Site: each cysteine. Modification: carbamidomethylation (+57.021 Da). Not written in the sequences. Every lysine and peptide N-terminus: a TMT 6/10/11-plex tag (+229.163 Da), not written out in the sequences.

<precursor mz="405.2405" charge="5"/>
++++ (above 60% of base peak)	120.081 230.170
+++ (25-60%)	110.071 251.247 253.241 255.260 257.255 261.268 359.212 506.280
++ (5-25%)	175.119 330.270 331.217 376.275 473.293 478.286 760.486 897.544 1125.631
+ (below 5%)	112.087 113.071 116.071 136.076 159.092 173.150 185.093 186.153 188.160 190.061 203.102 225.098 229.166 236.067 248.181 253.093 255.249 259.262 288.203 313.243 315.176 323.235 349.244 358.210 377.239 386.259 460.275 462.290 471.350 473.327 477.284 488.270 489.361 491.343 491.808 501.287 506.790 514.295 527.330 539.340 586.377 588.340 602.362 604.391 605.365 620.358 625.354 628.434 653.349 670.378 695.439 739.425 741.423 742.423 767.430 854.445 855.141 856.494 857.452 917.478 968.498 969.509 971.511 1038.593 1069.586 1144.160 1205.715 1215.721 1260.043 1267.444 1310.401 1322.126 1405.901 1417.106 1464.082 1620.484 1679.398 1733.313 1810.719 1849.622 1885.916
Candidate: EFFKDHDKLR
ID confidence: 0.99
Could also be: none found
Elemental formula: C85[13C]12H151N20[15N]3O23 | Matched intensity: 56% | Bonds covered: 9 of 9 | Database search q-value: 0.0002 | Source protein: Uncharacterized protein (MGAL_10B048345, A0A8B6EE40) | Position in protein: 453-462 | Organism: Mytilus galloprovincialis | Neutral mass: 2021.166 Da
Peak annotations: immonium H (110.071), immonium R-NH3 (112.087), immonium F (120.081), y1+ (175.119), int DH-CO (225.098), whole tag (230.170), int DH (253.093), y2+ (288.203), y3++ (323.235), a1+ (331.217), b1+ (359.212), int KL (471.350), int KD (473.293), a2+ (478.286), b2-H2O+ (488.270), b2+ (506.280), y6++ (506.790), int DKL (586.377), int FKD (620.358), a3+ (625.354), y3-NH3+ (628.434), b3+ (653.349), y4+ (760.486), int FFKD (767.430), y5+ (897.544), b5+ (1125.631)

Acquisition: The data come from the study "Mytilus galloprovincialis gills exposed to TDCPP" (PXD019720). Sample source (organism): Mytilus galloprovincialis. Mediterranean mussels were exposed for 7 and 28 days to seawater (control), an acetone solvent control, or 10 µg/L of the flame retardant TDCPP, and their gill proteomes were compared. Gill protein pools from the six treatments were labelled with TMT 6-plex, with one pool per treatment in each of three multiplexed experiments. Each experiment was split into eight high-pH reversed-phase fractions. Conditions of this sample: run type: fraction series; material: gills; mixed conditions: control, solvent control (acetone) and TDCPP 10 µg/L at 7 and 28 days; extract: high pH reversed-phase peptide fraction; fraction: fraction 6. The enzyme used for digestion was trypsin. MS instrument: LTQ Orbitrap Elite.